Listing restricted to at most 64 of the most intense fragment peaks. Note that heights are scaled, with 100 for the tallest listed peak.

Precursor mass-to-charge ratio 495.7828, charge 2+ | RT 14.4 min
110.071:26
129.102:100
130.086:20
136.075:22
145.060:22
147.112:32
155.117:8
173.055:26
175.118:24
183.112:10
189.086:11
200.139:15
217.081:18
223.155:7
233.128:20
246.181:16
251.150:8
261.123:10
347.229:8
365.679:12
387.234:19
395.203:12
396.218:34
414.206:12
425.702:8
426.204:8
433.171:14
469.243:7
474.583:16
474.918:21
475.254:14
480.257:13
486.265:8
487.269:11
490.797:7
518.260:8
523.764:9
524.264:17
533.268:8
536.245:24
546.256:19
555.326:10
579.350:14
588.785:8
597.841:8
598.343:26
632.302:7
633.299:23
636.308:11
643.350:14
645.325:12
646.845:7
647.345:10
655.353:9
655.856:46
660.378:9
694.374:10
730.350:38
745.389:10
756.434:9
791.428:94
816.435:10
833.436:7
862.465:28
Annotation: 129.102 (y1-H2O) | 130.086 (y1-NH3) | 136.075 (imm. Y) | 147.112 (y1) | 183.112 (b2-NH3) | 200.139 (b2) | 246.181 (y2) | 396.218 (y7 2+) | 433.171 (internal PDGY) | 469.243 (b5) | 487.269 (parent-NH3 2+) | 546.256 (internal PDGYI) | 579.350 (y5) | 632.302 (b6) | 645.325 (internal PDGYIV) | 694.374 (y6) | 745.389 (b7) | 791.428 (y7) | 862.465 (y8)
Potential peptides:
* KAPDGYIVK | 99%
Modifications: none
Precursor error: -3.6 ppm
Share of listed intensity explained: 42%
Bonds covered: 8 of 8
Measured neutral mass: 989.551 Da

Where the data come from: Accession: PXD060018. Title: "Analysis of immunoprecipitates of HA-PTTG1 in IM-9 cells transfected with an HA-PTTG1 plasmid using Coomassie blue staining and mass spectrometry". The biological source of the sample is Homo sapiens. The sample: strain: IM-9; material: cells; genotype: overexpression of HA-PTTG1; treatment: anti-HA immunoprecipitation (bait HA-PTTG1); extract: anti-HA agarose immunoprecipitate, SDS-PAGE gel bands. Protease: trypsin. The fragmentation method was HCD, and the measurements were made on LTQ Orbitrap.